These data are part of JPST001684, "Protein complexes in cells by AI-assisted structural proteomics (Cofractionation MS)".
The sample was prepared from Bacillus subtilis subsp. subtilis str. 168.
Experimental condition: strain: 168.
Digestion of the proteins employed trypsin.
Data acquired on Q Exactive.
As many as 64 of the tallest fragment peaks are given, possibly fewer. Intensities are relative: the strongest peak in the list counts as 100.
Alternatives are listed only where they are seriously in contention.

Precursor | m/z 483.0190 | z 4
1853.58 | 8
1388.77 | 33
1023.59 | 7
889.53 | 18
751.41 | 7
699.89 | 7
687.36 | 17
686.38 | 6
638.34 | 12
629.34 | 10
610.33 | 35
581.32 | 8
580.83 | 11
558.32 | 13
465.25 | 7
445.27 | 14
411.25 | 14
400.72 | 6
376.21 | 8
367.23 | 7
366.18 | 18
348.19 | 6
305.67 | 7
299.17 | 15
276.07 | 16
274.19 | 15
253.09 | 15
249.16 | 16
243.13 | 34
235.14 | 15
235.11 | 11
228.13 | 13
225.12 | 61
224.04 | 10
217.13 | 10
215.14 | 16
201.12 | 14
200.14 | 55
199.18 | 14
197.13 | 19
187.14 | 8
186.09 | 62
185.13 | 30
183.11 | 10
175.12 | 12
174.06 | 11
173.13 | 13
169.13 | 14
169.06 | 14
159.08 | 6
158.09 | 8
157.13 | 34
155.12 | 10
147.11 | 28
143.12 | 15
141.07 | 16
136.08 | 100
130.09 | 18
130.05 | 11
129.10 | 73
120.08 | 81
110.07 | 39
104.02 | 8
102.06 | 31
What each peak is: 102.06 -> a1; 110.07 -> H immonium; 129.10 -> y1-H2O; 130.05 -> b1; 130.09 -> y1-NH3; 147.11 -> y1; 215.14 -> a2; 225.12 -> b2-H2O; 243.13 -> b2; 299.17 -> int(LAN); 305.67 -> y5^2; 366.18 -> int(IDH); 580.83 -> y10^2; 610.33 -> y5; 629.34 -> y11-H2O^2; 638.34 -> y11^2; 686.38 -> y12-NH3^2; 699.89 -> b13-H2O^2; 1023.59 -> y9; 1388.77 -> y12
Best hit: [+42.0106]-SLANIIDHTALKPHTQK
Match confidence: very high, 99%
Modified residues: acetylation on the N-terminus
Calculated mass: 1928.0480 Da
Precursor mass error: -0.6 ppm
Explained intensity: 37%
Backbone bonds with an ion: 8 of 16
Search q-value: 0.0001
Protein's organism: Bacillus subtilis
Stretches of unproven order: A3-I5, T9-K12, P13-Q16